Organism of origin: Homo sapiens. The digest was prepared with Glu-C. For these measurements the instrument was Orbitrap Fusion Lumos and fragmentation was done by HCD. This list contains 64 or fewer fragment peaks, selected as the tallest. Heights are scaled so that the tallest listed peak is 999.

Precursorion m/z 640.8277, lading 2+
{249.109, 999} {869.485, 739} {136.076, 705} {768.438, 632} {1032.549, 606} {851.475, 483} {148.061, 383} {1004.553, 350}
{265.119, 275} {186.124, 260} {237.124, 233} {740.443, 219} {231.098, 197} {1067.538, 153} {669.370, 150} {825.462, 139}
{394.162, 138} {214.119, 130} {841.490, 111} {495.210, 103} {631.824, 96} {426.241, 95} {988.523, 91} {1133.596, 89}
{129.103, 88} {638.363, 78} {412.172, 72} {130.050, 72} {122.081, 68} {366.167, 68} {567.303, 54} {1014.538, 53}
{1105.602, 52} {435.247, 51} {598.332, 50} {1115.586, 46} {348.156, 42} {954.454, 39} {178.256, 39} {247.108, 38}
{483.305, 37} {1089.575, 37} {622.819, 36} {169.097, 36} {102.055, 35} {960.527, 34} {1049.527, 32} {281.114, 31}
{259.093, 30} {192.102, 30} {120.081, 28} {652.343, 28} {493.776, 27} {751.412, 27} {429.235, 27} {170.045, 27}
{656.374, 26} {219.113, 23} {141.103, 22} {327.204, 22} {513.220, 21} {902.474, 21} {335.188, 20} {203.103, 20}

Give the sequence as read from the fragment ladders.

Given a precursor m/z of 640.8277 and a charge of 2+, the neutral mass equals 1279.641 Da.

Starting from water plus a proton (19.018), the y series reads from the C-terminus:
y1 148.061: +129.043 = E
y2 249.109: +101.048 = T
y3 412.172: +163.063 = Y
y4 513.220: +101.048 = T
y 954.454: +441.234 = a stretch of undetermined residues
y 1067.538: +113.084 = L/I
End of the y ladder to MH+: 213.11 = possibly G + R, or N + V (order not shown)

b series read N-terminus first; origin at a proton (1.007):
b2 214.119: +213.112 = possibly G + R, or N + V (order not shown)
b3 327.204: +113.085 = L/I
b4 483.305: +156.101 = R
b5 598.332: +115.027 = D
b6 669.370: +71.038 = A
b7 768.438: +99.068 = V
b8 869.485: +101.047 = T
b9 1032.549: +163.064 = Y
b10 1133.596: +101.047 = T
What remains between the final b ion and the whole peptide (MH+, less water)? 129.04 = E

Together the steps give <213.112>LRDAVTYTE, with each open stretch written as its mass. Leu and Ile weigh the same, so both are written L.

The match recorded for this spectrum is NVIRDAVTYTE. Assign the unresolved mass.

213.112: NV, 213.111 by calculation
The peptide's calculated mass is 1279.641 Da.

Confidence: 0.99
What each peak is: 102.055: immonium E, 130.050: y1-H2O, 136.076: immonium Y, 148.061: y1, 186.124: a2, 214.119: b2, 231.098: y2-H2O, 237.124: internal-TY-CO, 247.108: internal-TY-H2O, 249.109: y2, 265.119: internal-TY, 327.204: b3, 335.188: b6²⁺, 348.156: internal-TYT-H2O, 366.167: internal-TYT, 394.162: y3-H2O, 412.172: y3, 426.241: b8-H2O²⁺, 435.247: b8²⁺, 483.305: b4, 495.210: y4-H2O, 513.220: y4, 567.303: b10²⁺, 598.332: b5, 631.824: p-H2O²⁺, 652.343: b6-NH3, 669.370: b6, 740.443: a7, 751.412: b7-NH3, 768.438: b7, 841.490: a8, 851.475: b8-H2O, 869.485: b8, 954.454: y8, 1004.553: a9, 1014.538: b9-H2O, 1032.549: b9, 1049.527: y9-H2O, 1067.538: y9, 1105.602: a10, 1115.586: b10-H2O, 1133.596: b10